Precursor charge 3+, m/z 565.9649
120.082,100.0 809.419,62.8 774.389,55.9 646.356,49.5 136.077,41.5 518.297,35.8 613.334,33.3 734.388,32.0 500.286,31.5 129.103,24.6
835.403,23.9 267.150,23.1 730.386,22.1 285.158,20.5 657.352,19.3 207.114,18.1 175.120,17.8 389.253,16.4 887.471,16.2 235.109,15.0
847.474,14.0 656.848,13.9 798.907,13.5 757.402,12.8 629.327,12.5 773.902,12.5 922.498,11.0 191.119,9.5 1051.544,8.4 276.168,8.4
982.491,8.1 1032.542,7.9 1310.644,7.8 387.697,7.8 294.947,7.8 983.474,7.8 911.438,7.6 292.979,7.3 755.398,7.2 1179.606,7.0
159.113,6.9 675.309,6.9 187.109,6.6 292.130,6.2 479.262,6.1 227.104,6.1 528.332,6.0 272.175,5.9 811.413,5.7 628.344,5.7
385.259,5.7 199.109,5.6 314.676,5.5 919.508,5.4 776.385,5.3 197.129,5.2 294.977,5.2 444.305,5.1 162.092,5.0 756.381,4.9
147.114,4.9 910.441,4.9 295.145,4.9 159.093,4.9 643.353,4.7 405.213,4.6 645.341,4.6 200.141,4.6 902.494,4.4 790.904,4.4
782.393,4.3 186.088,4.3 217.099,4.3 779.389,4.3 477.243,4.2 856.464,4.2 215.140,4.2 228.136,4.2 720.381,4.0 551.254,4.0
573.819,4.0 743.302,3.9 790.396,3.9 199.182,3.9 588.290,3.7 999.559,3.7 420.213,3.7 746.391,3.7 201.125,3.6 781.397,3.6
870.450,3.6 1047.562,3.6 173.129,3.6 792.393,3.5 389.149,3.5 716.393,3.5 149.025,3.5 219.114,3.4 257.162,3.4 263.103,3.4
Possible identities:
* KSK[Acetyl]MQEIYQELTR - 65%
* [Acetyl]-KSKMQEIYQELTR - 30%
Too few site-determining ions to place the modification firmly.
Protein's organism: Homo sapiens | Observed mass: 1694.873 Da
Marked peaks, taking the likeliest candidate: imm(Y) at 136.077; y1 at 175.120; b2-NH3 at 199.109; y2 at 276.168; y5-H2O++ at 314.676; b6++ at 387.697; internal MQE at 389.149; y3 at 389.253; y6++ at 405.213; y4-H2O at 500.286; y4 at 518.297; y5-H2O at 628.344; y5-NH3 at 629.327; b5 at 645.341; y5 at 646.356; a6 at 746.391; b6-H2O at 756.381; b6 at 774.389; y6-NH3 at 792.393; y6 at 809.419; b7-NH3 at 870.450; b7 at 887.471; y7 at 922.498; y8 at 1051.544; y9 at 1179.606; y10 at 1310.644

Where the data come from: The origin of the sample is Homo sapiens. Fragmentation was carried out by HCD.